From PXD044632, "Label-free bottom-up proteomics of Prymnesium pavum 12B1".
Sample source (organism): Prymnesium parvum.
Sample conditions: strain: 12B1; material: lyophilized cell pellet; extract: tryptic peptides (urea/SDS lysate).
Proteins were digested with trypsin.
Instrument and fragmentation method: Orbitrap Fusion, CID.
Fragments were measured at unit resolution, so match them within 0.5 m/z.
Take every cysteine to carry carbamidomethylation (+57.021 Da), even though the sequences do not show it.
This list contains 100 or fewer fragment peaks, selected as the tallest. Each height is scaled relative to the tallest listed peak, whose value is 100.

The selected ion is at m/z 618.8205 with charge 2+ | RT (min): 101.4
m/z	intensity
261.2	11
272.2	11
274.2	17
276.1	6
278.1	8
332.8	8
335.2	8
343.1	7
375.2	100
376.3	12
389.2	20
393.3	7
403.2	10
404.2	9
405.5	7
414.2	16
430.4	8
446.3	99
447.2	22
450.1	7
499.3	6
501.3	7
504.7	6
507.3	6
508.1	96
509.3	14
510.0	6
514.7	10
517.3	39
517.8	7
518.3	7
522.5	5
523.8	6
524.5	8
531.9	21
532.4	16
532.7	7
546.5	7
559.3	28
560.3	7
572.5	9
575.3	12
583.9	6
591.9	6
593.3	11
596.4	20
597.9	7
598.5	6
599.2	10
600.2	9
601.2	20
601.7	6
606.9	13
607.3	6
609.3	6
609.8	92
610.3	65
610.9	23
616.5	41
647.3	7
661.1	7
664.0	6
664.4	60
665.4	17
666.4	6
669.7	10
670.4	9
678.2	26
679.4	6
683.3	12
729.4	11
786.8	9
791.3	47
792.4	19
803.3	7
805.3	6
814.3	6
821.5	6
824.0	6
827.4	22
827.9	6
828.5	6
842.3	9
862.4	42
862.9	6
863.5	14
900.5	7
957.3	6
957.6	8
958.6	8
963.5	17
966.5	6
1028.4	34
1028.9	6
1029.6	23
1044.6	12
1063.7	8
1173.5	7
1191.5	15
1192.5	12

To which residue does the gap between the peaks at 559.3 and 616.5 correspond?
The difference is 57.2, which corresponds to glycine (G), residue mass 57.0.

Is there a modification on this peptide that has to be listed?
Yes, it bears acetylation on the N-terminus.

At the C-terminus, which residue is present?
Arginine, R.

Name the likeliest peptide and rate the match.
(ac)-MYNGIGLATVR (confidence 99%)

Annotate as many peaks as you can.
- y2, 274.2
- y3, 375.2
- y3 M+1, 376.3
- y4, 446.3
- y4 M+1, 447.2
- b4, 508.1
- b4 M+1, 509.3
- y10++, 532.4
- y5, 559.3
- y5 M+1, 560.3
- a5, 593.3
- precursor-H2O++, 609.8
- y6, 616.5
- b6, 678.2
- b6 M+1, 679.4
- y7, 729.4
- b7, 791.3
- b7 M+1, 792.4
- b8, 862.4
- y9, 900.5
- b9, 963.5
- b10-H2O, 1044.6
- y10, 1063.7